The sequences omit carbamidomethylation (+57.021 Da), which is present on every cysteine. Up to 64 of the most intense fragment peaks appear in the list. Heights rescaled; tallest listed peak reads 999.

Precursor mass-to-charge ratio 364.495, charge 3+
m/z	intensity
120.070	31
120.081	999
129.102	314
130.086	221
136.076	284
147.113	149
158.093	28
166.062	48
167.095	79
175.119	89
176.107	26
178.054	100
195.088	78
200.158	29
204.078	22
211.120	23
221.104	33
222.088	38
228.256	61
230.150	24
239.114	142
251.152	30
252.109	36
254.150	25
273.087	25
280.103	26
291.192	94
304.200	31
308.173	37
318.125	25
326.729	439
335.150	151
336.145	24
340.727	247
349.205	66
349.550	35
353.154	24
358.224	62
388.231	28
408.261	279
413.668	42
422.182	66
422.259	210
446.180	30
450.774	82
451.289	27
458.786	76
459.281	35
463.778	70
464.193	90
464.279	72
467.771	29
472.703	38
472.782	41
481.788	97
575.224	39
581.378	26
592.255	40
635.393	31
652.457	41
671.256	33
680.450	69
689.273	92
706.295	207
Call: FTHNQECR (secure)
Elemental formula: C44H66N16O15S
Calculated monoisotopic mass: 1090.4614 Da
Intensity explained: 32%
Bond coverage: 7 of 7
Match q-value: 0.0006
Precursor neutral mass: 1090.463 Da
Order not fixed by the main ion series: none
Assignments:
* 175.12 = y1
* 335.15 = y2
* 464.19 = y3
* 592.26 = y4
* 706.30 = y5
* 422.18 = y6 2+
* 472.70 = y7 2+
* 158.09 = y1-NH3
* 318.13 = y2-NH3
* 446.18 = y3-H2O
* 575.22 = y4-NH3
* 689.27 = y5-NH3
* 413.67 = y6-NH3 2+
* 120.08 = imm F

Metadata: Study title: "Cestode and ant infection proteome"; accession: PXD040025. The sample analysed here came from Temnothorax nylanderi. Protease for the digest: trypsin. For these measurements the instrument was Q Exactive HF and fragmentation was done by HCD.